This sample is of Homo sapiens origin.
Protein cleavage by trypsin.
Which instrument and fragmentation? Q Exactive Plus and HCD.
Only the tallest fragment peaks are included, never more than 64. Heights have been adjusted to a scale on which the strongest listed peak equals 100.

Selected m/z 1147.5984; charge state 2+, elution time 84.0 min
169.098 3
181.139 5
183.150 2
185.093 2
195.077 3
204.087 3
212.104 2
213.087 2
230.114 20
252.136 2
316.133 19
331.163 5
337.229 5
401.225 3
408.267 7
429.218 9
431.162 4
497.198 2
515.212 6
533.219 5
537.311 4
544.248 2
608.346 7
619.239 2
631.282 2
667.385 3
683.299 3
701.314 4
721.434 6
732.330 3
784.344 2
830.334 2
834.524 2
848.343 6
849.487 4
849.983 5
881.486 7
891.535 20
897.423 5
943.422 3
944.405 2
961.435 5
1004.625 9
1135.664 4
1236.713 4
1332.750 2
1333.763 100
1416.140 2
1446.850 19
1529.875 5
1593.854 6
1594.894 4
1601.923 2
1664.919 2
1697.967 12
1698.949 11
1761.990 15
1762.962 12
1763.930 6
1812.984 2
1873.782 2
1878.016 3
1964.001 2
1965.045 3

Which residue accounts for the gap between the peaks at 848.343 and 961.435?
Observed 113.092, residue mass 113.084, matched to leucine or isoleucine (L/I).

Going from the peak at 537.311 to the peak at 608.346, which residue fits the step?
Gap: 71.035 | Match: alanine (A) | Residue mass: 71.037

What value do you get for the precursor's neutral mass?
A neutral mass of 2293.182 Da follows from (m/z − 1.00728) × 2.

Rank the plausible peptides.
TQTSDPAM[Oxidation]LPTMIGLLAEAGVR[Label:13C(6)]
Probability: 99%

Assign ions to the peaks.
169.098 internal-PA | 181.139 y1 | 212.104 b2-H2O | 213.087 b2-NH3 | 230.114 b2 | 316.133 internal-PAM[Oxidation] | 331.163 b3 | 337.229 y3 | 408.267 y4 | 429.218 internal-PAM[Oxidation]L | 431.162 internal-DPAM[Oxidation] | 515.212 b5-H2O | 533.219 b5 | 537.311 y5 | 608.346 y6 | 667.385 y13^2+ | 683.299 b7-H2O | 701.314 b7 | 721.434 y7 | 784.344 b8-CH4SO | 830.334 b8-H2O | 834.524 y8 | 848.343 b8 | 849.487 y17-CH4SO^2+ | 849.983 y17-CH4SO^2+ isotope | 881.486 y17^2+ | 891.535 y9 | 943.422 b9-H2O | 944.405 b9-NH3 | 961.435 b9 | 1004.625 y10 | 1135.664 y11 | 1236.713 y12 | 1333.763 y13 | 1446.850 y14 | 1664.919 y16 | 1697.967 y17-CH4SO | 1761.990 y17 | 1964.001 y19